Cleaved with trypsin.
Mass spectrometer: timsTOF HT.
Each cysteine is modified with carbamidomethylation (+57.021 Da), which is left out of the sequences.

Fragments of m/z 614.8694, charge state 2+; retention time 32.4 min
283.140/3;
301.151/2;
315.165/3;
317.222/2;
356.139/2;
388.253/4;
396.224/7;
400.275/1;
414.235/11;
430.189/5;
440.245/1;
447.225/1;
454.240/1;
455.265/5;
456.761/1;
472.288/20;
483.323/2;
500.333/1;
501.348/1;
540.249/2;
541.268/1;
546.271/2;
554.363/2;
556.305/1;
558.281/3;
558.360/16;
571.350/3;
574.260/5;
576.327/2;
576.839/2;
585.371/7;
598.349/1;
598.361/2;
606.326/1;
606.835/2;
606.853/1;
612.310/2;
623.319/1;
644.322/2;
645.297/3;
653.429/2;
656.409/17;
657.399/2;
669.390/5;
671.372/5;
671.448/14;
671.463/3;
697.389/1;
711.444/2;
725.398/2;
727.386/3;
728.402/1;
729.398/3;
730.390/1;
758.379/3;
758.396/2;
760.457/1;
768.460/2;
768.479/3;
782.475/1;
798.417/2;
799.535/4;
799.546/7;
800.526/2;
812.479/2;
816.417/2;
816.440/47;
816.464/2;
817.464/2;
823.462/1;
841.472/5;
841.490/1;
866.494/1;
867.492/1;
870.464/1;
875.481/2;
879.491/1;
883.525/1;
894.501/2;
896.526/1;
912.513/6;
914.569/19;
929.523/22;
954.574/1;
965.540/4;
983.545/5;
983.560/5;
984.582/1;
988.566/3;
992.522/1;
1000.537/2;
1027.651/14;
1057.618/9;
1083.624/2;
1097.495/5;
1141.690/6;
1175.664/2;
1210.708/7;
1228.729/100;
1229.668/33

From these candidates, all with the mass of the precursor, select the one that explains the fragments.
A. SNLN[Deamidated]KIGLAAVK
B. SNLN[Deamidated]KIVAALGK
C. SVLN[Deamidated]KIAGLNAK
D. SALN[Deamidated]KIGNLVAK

Answer: A
The number of matched b and y ions is 20 for A, 17 for B, 4 for C and 5 for D.

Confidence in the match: 99%
Peaks accounted for: 1228.729 prec, 914.569 y9, 558.360 y6, 671.448 y7, 1027.651 y10, 414.235 N[Deamidated]KIG internal, 1141.690 y11, 912.513 b9, 841.472 b8, 671.372 b6, 983.545 b10, 430.189 b4, 799.535 y8, 388.253 y4, 965.540 b10-H2O, 571.350 y11++, 315.165 b3, 558.281 b5, 317.222 y3, 894.501 b9-H2O, 823.462 b8-H2O, 541.268 b5-NH3, 501.348 y5, 728.402 b7, 400.275 y8++, 456.761 b9++